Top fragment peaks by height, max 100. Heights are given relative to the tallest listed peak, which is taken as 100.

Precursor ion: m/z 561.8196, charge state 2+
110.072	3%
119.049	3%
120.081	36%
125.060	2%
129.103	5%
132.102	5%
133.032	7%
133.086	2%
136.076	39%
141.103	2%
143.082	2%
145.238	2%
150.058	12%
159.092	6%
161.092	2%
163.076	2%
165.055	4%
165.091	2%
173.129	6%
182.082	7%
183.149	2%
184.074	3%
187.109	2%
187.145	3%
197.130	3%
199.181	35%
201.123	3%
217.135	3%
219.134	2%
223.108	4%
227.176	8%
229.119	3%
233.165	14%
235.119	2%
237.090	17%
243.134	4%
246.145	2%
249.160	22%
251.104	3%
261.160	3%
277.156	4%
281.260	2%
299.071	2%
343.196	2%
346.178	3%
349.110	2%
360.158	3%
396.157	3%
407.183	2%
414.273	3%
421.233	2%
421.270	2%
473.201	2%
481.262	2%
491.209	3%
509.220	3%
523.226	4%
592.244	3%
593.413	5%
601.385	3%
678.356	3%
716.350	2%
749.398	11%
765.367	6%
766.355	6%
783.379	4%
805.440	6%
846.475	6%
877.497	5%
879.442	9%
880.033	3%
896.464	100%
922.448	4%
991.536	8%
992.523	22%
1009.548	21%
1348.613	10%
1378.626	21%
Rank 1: ILFAREFNL
Probability: 0.99
Next best: none found
Modifications: none
Calculated monoisotopic mass: 1121.6233 Da
Error: +1.2 ppm
Backbone bonds with an ion: 7 of 8
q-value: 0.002
Protein match: MOB kinase activator 2 (MOB2, Q70IA6)
Location: 183-191
Observed mass: 1121.625 Da
Assigned peaks: 120.081 is immonium F | 132.102 is y1 | 199.181 is a2 | 227.176 is b2 | 229.119 is y2-NH3 | 233.165 is internal LF-CO | 246.145 is y2 | 261.160 is internal LF | 601.385 is b5 | 678.356 is y5 | 749.398 is y6 | 877.497 is b7 | 879.442 is y7-NH3 | 896.464 is y7 | 991.536 is b8 | 992.523 is y8-NH3 | 1009.548 is y8

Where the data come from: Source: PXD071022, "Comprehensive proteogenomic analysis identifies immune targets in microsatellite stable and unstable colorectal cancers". Source species: Homo sapiens. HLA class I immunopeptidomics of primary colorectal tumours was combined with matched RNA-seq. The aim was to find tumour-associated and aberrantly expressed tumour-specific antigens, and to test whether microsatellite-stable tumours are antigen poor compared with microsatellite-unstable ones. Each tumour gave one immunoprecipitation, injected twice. The spectra come from peptides that were not subjected to protease digestion. Instrument of acquisition: Orbitrap Ascend.